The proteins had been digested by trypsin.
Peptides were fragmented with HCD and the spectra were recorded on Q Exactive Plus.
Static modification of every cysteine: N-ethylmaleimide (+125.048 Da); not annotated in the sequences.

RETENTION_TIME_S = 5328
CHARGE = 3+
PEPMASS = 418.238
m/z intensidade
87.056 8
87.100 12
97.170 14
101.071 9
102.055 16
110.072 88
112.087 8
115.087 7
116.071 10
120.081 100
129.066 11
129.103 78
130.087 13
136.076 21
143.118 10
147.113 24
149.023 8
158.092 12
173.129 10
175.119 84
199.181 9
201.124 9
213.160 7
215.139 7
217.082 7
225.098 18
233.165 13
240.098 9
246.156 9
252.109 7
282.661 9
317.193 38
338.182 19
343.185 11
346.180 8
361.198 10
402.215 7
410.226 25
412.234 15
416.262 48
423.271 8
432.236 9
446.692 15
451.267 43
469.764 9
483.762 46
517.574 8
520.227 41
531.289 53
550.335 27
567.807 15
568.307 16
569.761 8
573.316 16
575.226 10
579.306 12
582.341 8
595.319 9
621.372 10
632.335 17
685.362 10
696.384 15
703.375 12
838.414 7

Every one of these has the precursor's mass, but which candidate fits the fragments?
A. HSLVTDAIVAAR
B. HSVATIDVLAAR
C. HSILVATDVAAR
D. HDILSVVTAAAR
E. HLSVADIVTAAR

C, i.e. HSILVATDVAAR. b and y ions with a match: 6 for A, 4 for B, 12 for C, 3 for D and 4 for E.

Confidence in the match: very high, 99%
What each peak is:
y_1	175.119
y_2	246.156
y_3	317.193
y_4	416.262
y_5	531.289
y_6	632.335
y_7	703.375
b_2	225.098
b_3	338.182
b_4	451.267
b_5	550.335
b_6	621.372
y_1-NH3	158.092
y_7-H2O	685.362
y_7-H2O^2+	343.185
b_8-H2O^2+	410.226
a_4	423.271
parent-H2O^3+	412.234
int SI-CO	173.129
int SI	201.124
int LV	213.160
int TD	217.082
immonium H	110.072
immonium R-NH3	112.087